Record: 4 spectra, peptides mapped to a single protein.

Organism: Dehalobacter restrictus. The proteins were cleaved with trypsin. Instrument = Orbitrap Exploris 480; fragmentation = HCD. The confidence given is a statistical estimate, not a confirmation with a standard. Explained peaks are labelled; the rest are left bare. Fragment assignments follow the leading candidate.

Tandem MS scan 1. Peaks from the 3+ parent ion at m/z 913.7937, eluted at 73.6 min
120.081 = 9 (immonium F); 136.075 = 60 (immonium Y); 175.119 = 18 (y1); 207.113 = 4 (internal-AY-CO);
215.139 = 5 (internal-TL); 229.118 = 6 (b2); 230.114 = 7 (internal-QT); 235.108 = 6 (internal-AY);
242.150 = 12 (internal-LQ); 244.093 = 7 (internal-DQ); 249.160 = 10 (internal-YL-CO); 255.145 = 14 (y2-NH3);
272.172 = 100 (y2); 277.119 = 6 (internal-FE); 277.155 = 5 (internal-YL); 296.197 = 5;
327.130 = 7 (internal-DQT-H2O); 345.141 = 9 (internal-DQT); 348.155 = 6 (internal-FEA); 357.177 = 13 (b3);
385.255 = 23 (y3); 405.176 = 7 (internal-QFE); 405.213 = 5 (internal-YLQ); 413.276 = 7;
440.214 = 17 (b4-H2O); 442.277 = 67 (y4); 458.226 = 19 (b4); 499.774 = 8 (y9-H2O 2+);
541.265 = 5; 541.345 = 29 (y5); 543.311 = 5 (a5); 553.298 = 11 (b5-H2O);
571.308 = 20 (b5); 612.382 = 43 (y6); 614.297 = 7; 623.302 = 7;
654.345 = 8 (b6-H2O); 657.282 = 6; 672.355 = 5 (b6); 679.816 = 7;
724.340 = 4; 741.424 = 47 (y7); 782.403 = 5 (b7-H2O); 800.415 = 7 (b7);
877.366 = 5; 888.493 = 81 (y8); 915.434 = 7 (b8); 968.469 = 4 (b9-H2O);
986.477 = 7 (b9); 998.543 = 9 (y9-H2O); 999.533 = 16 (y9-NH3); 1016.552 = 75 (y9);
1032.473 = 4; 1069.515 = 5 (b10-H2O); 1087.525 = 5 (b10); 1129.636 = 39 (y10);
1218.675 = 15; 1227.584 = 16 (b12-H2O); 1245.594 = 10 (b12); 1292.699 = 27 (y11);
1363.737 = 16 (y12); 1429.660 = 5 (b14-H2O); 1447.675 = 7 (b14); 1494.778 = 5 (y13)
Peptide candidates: {"IDQTLTQDATGTMAYLQFEAVGIPR": 0.99}

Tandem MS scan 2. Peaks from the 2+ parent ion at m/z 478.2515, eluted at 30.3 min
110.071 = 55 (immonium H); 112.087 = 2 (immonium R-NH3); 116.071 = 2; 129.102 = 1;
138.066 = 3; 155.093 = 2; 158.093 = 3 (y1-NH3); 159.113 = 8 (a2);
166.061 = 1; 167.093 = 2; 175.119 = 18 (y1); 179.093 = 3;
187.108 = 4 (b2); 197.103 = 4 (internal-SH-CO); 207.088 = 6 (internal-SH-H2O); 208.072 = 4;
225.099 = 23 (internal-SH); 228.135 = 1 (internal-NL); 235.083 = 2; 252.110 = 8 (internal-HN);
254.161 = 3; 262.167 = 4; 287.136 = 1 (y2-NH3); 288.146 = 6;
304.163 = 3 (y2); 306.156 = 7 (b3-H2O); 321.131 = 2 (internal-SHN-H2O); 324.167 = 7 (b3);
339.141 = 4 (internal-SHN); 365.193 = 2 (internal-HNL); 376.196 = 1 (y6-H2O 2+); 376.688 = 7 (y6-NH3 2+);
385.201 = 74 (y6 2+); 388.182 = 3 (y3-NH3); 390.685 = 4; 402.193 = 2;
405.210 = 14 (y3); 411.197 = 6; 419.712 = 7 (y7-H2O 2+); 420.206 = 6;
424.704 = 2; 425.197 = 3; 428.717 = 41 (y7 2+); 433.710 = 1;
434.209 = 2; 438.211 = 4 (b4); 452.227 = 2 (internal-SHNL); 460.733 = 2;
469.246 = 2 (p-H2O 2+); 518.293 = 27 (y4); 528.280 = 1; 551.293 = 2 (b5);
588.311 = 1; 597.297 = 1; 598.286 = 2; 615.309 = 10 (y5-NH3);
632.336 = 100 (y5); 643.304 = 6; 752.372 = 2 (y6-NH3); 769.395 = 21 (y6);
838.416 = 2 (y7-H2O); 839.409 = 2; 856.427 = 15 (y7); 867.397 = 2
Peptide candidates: {"VSHNLTER": 0.99}

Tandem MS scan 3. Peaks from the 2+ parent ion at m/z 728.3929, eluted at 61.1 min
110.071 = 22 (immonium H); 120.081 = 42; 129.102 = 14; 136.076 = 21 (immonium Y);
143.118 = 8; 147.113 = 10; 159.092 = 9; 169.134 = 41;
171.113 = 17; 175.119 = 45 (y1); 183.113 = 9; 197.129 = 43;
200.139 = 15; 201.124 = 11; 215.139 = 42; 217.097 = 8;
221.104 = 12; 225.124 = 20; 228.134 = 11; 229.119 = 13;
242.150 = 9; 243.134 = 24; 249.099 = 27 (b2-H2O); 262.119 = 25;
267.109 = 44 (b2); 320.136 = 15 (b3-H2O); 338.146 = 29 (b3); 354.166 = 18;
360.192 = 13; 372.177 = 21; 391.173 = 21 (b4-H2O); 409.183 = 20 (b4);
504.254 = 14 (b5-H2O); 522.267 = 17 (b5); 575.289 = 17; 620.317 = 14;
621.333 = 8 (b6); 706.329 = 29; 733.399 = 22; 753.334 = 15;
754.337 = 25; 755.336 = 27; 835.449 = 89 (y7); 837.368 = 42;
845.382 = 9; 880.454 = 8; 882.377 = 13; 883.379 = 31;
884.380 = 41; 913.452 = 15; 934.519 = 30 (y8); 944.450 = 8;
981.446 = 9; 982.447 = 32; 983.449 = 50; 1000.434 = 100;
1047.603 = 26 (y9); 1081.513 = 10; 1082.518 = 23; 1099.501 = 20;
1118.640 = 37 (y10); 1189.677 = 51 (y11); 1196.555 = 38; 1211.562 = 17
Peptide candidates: {"EHAALVPMYLGVR": 0.99}
Apparently also in the isolation window: FNPVYMMANSGAR [z=2] - 262.119 b2, 575.289 y6, 706.329 y7, 837.368 y8, 883.379 b7, 1000.434 y9, 1099.501 y10, 1196.555 y11

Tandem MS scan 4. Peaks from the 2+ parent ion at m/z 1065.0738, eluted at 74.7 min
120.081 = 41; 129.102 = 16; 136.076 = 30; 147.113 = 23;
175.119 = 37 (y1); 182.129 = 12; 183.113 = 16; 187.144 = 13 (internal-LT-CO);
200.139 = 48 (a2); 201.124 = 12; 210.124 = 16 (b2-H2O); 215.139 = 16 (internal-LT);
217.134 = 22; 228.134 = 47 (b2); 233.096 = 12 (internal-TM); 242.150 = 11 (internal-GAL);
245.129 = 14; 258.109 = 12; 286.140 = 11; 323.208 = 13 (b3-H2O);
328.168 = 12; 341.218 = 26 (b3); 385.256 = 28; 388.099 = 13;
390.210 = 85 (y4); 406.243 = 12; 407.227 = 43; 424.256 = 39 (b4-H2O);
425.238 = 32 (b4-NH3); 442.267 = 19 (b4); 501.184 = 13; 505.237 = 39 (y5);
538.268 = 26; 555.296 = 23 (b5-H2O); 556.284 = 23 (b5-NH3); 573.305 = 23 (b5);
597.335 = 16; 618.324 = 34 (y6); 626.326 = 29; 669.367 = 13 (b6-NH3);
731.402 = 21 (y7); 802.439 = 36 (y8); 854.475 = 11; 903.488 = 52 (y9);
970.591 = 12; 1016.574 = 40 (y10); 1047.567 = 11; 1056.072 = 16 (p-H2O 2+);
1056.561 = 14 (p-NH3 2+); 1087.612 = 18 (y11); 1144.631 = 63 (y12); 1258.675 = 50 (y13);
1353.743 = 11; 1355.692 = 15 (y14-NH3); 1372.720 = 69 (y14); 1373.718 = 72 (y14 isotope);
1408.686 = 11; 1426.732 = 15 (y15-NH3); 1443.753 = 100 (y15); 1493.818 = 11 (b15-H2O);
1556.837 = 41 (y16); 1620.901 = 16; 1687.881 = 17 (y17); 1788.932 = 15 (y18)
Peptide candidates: {"QVLTMLANNGALTALLDSGAR": 0.99}

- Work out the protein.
  Aconitate hydratase (GQ588_09295, A0A857DHP5).

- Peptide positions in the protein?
  IDQTLTQDATGTMAYLQFEAVGIPR (29-53), QVLTMLANNGALTALLDSGAR (331-351), EHAALVPMYLGVR (534-546), VSHNLTER (614-621).

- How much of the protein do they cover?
  Of the 640 residues in the protein, the peptides cover 67, or 10%.